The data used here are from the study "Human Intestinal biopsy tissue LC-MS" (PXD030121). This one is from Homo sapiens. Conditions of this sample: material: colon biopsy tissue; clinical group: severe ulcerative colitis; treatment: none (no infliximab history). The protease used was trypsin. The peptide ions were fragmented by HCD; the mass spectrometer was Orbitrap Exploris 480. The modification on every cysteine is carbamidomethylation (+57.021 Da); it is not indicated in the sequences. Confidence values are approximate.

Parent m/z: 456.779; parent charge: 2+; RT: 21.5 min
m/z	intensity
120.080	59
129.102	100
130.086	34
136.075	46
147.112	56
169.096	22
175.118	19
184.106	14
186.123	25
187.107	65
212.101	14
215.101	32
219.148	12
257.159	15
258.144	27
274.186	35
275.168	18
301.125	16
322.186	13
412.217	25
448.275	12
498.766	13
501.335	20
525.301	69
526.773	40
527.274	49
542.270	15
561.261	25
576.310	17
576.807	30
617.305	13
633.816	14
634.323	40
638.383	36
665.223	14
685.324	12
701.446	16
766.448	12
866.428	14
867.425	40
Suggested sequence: QT(-18.01)SILIQK
Probability: 85%
Modified residues: dehydration on T2; Elemental formula: C41H73N11O12; Monoisotopic mass: 911.5440 Da; Matched intensity: 40%; Cleavages seen: 5 of 7; Taxon: Homo sapiens; Measured neutral mass: 911.543 Da; Order taken from the database: Q1-T2, S3-I4
Fragment matches: y1-H2O at 129.102, y1-NH3 at 130.086, y1 at 147.112, a2 at 184.106, b2 at 212.101, y2-H2O at 257.159, y2-NH3 at 258.144, y2 at 275.168, b4 at 412.217, y4 at 501.335, b5 at 525.301, b6 at 638.383, y6 at 701.446, b7 at 766.448